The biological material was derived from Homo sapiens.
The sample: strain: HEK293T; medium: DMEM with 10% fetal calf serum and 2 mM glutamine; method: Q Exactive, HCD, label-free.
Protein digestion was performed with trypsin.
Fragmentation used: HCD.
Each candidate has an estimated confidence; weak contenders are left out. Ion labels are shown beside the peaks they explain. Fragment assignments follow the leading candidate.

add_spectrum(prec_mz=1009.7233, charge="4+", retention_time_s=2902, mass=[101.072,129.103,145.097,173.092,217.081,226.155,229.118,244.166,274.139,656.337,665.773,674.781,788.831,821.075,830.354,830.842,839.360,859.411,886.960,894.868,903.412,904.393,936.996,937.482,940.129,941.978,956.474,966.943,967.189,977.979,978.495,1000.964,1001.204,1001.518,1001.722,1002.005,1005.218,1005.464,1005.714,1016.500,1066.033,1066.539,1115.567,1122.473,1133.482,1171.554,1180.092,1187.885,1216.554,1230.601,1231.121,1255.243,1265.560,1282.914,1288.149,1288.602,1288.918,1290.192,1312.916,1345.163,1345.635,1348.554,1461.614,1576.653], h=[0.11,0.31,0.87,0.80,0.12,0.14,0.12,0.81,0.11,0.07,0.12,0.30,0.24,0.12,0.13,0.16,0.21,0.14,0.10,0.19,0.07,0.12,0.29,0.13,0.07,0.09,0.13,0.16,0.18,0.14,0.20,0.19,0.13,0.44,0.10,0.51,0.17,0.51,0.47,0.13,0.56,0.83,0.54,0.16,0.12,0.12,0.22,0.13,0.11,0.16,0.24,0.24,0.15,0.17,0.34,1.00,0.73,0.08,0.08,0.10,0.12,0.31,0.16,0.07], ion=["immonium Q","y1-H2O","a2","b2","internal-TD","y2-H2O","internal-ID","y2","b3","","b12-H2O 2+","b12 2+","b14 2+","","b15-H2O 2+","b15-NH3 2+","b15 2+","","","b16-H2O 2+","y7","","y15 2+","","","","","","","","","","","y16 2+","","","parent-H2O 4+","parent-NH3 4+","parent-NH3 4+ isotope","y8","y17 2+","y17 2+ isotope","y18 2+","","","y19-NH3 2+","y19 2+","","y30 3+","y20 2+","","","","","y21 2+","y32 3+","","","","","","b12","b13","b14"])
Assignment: TATDSDERIDDEIDTEVEETQEEKIKLEC(cam)EQIPK
Estimated confidence: highly likely
Mass error: +0.1 ppm
Explained intensity: 70%
Bond coverage: 14 of 33
Source protein: Zinc finger CCCH domain-containing protein 8 (ZC3H8, Q8N5P1)
Taxon: Homo sapiens
Measured neutral mass: 4034.864 Da
Order not fixed by the main ion series: T1-A2, S5-E12, T20-K26, E28-I32, P33-K34